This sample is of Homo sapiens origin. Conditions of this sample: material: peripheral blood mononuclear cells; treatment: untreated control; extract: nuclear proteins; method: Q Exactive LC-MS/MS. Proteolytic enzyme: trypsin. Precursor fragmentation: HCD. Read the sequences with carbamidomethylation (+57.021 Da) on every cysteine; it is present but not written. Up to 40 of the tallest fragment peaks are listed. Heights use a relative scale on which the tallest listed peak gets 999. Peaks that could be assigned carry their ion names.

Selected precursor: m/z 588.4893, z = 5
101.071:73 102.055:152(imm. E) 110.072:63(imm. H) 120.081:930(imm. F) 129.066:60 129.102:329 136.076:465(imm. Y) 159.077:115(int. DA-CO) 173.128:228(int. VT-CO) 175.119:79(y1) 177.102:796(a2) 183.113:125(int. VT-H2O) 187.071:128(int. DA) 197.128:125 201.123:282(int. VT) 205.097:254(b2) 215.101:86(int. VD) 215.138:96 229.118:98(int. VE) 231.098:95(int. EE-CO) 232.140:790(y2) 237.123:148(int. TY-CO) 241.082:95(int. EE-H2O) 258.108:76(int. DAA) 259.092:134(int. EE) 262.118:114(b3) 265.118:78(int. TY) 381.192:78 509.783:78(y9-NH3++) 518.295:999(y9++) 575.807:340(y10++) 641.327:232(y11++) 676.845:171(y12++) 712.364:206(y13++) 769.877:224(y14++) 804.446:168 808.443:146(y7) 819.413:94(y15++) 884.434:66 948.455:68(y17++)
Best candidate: GFGFVTYATVEEVDAAMN[+0.9840]ARPHKVDGR - 0.99
Calculated monoisotopic mass: 2937.4079 Da
Precursor mass error: +0.7 ppm
Share of listed intensity explained: 89%
Backbone bonds with an ion: 13 of 26
Measured neutral mass: 2937.410 Da
Order taken from the database: G1-F2, F4-V10, A19-R20, P21-D25